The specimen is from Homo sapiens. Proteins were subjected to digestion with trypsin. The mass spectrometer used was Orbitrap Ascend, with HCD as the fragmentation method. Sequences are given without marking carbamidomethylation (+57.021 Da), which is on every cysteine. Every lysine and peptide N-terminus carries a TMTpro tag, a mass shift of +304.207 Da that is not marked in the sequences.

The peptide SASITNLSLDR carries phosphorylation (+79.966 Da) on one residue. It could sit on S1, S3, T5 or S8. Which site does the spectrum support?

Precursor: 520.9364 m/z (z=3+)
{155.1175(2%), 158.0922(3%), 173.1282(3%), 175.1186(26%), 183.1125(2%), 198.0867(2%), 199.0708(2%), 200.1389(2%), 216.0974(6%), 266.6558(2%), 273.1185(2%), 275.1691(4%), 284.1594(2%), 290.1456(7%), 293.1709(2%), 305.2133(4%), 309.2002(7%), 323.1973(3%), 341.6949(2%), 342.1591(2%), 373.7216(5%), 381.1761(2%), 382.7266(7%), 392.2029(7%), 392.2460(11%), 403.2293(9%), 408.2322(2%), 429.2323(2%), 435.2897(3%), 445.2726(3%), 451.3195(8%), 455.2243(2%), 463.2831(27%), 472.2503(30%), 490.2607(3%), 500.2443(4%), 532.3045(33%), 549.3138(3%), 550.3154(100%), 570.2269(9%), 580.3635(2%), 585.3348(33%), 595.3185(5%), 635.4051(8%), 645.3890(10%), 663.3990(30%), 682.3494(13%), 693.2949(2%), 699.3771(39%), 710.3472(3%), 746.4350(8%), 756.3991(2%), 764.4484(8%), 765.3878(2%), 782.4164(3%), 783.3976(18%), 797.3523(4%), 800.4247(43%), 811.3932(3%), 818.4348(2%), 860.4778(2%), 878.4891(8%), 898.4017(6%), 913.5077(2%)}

SASITNLS[Phospho]LDR, with S8 as the site. The modification must be on S8, not on T5, to fit y(4) at 570.2269, b(5) at 764.4484 and b(6) at 878.4891. b(3) at 550.3154, y(4) at 570.2269 and b(4) at 663.3990 can be explained by S8 but not by S3. b(2) at 463.2831, b(3) at 550.3154 and b(4) at 663.3990: consistent with S8, not with S1.

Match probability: 99%
Labelled peaks: 158.0922 -> y(1)-NH3; 175.1186 -> y(1); 198.0867 -> int(TN-H2O); 216.0974 -> int(TN); 273.1185 -> y(2)-NH3; 290.1456 -> y(2); 293.1709 -> y(5)-H3PO4++; 305.2133 -> cleaved tag; 342.1591 -> y(5)++; 392.2460 -> b(1); 403.2293 -> y(3); 435.2897 -> a(2); 445.2726 -> b(2)-H2O; 463.2831 -> b(2); 472.2503 -> y(4)-H3PO4; 532.3045 -> b(3)-H2O; 550.3154 -> b(3); 570.2269 -> y(4); 585.3348 -> y(5)-H3PO4; 635.4051 -> a(4); 645.3890 -> b(4)-H2O; 663.3990 -> b(4); 699.3771 -> y(6)-H3PO4; 746.4350 -> b(5)-H2O; 764.4484 -> b(5); 797.3523 -> y(6); 800.4247 -> y(7)-H3PO4; 860.4778 -> b(6)-H2O; 878.4891 -> b(6); 898.4017 -> y(7); 913.5077 -> y(8)-H3PO4